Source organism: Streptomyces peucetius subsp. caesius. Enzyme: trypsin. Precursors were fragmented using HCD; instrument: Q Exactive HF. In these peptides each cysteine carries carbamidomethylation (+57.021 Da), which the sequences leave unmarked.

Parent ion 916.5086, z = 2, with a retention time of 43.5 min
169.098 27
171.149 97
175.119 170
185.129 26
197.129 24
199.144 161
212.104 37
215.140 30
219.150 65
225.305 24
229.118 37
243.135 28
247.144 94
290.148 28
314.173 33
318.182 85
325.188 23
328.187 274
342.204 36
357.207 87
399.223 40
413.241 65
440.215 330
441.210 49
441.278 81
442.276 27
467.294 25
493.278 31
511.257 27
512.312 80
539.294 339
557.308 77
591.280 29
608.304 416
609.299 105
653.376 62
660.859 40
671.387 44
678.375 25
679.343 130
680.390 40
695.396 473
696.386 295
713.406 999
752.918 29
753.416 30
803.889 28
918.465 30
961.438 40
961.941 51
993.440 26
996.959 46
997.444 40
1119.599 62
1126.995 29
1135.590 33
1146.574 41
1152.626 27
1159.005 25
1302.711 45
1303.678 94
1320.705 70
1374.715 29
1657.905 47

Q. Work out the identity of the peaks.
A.
- y(1) +R, 175.119
- y(2) +D, 290.148
- y(6), 713.406
- y(10), 1152.626
- y(12) +PA, 1320.705
- y(12)^2, 660.859
- y(13)^2 +A, 696.386
- y(14)^2 +I, 752.918
- b(2) +VV, 199.144
- b(3) +E, 328.187
- b(4) +I, 441.278
- b(5) +A, 512.312
- b(7) +PA, 680.390
- b(11), 1119.599
- b(16), 1657.905
- y(6)-H2O, 695.396
- y(10)-NH3, 1135.590
- y(12)-H2O, 1302.711
- y(12)-NH3, 1303.678
- y(13)-NH3, 1374.715
- a(2), 171.149
- internal AP, 169.098
- internal IA, 185.129
- internal PN, 212.104
- internal EI-CO, 215.140
- internal VE, 229.118
- internal EI, 243.135
- internal EIA, 314.173
- internal PNL, 325.188
- internal VEI, 342.204
- internal VEIA, 413.241
- internal PNLD, 440.215
- internal PAPNL, 493.278
- internal PGLRD, 539.294
- internal PAPNLD, 608.304
- y(14)^2 13C, 753.416

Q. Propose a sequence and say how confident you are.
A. VVEIAPAPNLDPGLRDR, 0.99